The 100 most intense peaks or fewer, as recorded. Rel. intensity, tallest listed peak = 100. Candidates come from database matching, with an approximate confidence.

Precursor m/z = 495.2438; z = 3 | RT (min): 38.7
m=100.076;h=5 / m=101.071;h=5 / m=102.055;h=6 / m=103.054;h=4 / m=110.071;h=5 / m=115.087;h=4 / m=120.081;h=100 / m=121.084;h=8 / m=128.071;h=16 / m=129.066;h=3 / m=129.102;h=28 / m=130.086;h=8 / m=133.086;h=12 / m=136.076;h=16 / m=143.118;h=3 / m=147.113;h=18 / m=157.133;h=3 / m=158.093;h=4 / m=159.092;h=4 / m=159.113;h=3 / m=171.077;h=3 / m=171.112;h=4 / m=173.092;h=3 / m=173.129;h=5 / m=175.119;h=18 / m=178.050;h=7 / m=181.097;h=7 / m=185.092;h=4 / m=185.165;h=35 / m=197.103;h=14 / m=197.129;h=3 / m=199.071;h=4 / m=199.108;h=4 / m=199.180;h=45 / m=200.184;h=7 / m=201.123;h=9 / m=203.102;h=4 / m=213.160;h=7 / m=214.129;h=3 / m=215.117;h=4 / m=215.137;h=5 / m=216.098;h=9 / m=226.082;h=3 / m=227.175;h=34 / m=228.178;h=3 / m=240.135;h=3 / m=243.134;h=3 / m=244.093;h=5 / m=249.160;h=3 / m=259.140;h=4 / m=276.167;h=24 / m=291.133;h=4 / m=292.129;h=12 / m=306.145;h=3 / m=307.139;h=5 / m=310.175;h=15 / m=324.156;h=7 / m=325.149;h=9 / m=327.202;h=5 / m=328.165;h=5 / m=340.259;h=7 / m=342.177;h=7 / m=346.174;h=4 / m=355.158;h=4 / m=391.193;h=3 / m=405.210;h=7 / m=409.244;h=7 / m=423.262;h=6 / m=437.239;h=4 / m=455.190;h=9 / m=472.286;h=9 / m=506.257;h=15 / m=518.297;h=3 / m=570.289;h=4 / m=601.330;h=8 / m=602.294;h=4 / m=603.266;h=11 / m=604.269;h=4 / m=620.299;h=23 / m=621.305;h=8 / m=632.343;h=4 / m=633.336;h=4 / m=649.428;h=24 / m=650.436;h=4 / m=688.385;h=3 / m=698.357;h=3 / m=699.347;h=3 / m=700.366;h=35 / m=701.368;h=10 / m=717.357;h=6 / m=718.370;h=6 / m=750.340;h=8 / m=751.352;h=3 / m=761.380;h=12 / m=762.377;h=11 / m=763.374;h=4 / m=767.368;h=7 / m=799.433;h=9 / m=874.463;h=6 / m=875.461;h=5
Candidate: NEKPTFFNTETR [very high]
Modified residues: none | Elemental formula: C65H98N18O22 | Share of listed intensity explained: 31% | Bond coverage: 8 of 11 | Residues the ladder does not order: N1-E2, K3-T5
Identified fragments: imm F at 120.081, y2 at 276.167, y5 at 620.299, y1 at 175.119, y4 at 506.257, a2 at 216.098, y5 13C at 621.305, imm F 13C at 121.084, y6-NH3 at 750.340, y3 at 405.210, y6 at 767.368, imm E at 102.055, b6 at 717.357, internal KPT at 327.202, internal PTF-H2O at 328.165, b2 at 244.093, b5 at 570.289, b3-NH3 at 355.158, y5-H2O at 602.294, y1-NH3 at 158.093, y2-NH3 at 259.140, internal PTF at 346.174, b2-H2O at 226.082, b6-H2O at 699.347

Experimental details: The material is from Drosophila melanogaster. Protein cleavage by trypsin. These are HCD spectra acquired on Q Exactive.